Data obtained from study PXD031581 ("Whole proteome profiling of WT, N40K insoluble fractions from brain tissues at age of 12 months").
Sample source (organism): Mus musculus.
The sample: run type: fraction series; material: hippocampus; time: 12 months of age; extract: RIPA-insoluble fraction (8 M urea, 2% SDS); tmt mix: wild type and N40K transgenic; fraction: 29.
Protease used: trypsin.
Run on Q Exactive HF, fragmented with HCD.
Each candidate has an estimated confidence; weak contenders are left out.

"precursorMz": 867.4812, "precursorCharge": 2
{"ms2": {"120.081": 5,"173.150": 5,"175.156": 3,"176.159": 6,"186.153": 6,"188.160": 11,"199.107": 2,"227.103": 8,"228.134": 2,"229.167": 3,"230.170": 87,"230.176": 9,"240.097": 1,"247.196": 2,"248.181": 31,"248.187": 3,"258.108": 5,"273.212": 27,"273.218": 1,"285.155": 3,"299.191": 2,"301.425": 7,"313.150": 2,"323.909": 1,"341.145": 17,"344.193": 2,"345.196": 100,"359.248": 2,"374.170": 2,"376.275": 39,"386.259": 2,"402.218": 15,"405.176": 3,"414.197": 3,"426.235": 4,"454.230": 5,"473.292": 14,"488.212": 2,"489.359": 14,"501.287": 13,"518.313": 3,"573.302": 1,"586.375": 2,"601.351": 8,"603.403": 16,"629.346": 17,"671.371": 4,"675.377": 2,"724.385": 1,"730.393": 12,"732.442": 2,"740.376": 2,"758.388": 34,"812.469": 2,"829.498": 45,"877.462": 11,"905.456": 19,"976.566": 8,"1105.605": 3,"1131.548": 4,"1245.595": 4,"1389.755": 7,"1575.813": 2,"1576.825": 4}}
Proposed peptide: (+229.16)-N(+0.98)GVQEFPENIK(+229.16)
Posterior probability: 99%
Molecular formula: C72[13C]8H126N16[15N]2O24; Monoisotopic mass: 1732.9401 Da; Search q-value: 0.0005; From protein: Leucine-rich repeat-containing protein 7 (Lrrc7, Q80TE7); Protein's organism: Mus musculus; Stretches of unproven order: none
Identified fragments: [(120.081, "Imm-F"), (199.107, "int(PE-CO)"), (227.103, "int(PE)"), (228.134, "int(VQ)"), (230.170, "intact tag"), (240.097, "int(QE-H2O)"), (258.108, "int(QE)"), (285.155, "int(GVQ)"), (341.145, "int(PEN)"), (345.196, "b1"), (359.248, "y1-NH3"), (374.170, "int(EFP)"), (376.275, "y1"), (402.218, "b2"), (405.176, "int(QEF)"), (414.197, "int(GVQE)"), (454.230, "int(PENI)"), (473.292, "a3"), (488.212, "int(FPEN)"), (489.359, "y2"), (501.287, "b3"), (586.375, "y3-NH3"), (601.351, "a4"), (603.403, "y3"), (629.346, "b4"), (730.393, "a5"), (732.442, "y4"), (740.376, "b5-H2O"), (758.388, "b5"), (812.469, "y5-NH3"), (829.498, "y5"), (877.462, "a6"), (905.456, "b6"), (976.566, "y6"), (1105.605, "y7"), (1131.548, "b8"), (1245.595, "b9"), (1389.755, "y10")]